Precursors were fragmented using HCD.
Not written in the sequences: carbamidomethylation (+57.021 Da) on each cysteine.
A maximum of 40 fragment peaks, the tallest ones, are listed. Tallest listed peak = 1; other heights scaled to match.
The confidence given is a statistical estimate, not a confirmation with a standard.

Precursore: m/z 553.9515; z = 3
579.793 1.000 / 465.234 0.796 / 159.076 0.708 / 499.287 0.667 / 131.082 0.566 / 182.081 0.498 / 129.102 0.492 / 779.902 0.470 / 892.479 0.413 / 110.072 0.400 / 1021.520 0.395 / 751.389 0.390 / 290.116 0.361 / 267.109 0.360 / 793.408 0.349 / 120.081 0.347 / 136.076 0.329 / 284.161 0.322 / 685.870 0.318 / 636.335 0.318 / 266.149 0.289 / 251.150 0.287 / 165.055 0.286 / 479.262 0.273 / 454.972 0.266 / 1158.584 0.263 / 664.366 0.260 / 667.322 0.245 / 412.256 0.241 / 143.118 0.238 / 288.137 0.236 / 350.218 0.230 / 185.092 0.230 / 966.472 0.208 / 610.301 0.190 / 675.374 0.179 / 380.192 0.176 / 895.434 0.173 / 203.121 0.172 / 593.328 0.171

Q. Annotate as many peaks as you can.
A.
mz,ion
182.081,y1
465.234,y4
593.328,y5
664.366,y6
793.408,y7
892.479,y8
1021.520,y9
1158.584,y10
579.793,y10 2+
636.335,y11 2+
685.870,y12 2+
751.389,y13 2+
779.902,y14 2+
159.076,b2
290.116,b3
131.082,a2
185.092,int PS
251.150,int IH
266.149,int PSV-H2O
267.109,int HQ(deam)
284.161,int PSV
288.137,int GMV
350.218,int VIH
380.192,int IHQ(deam)
412.256,int KPSV
479.262,int VIHQ(deam)
110.072,imm(H)
136.076,imm(Y)

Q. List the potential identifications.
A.
1. TGMVIHQ(deam)VEAKPSVY (confidence 0.99)

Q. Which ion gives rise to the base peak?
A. For m/z 579.793, the assignment is y10 2+: the last 10 residues (HQVEAKPSVY), charge 2+.

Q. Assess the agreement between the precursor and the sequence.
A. By calculation the m/z is 553.9519, which means an error of -0.7 ppm.

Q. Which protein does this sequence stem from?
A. Spindlin-1 (SPIN1, Q9Y657), residues 229 to 243 (other genes whose proteins hold it: 1).

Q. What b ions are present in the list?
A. b2 and b3.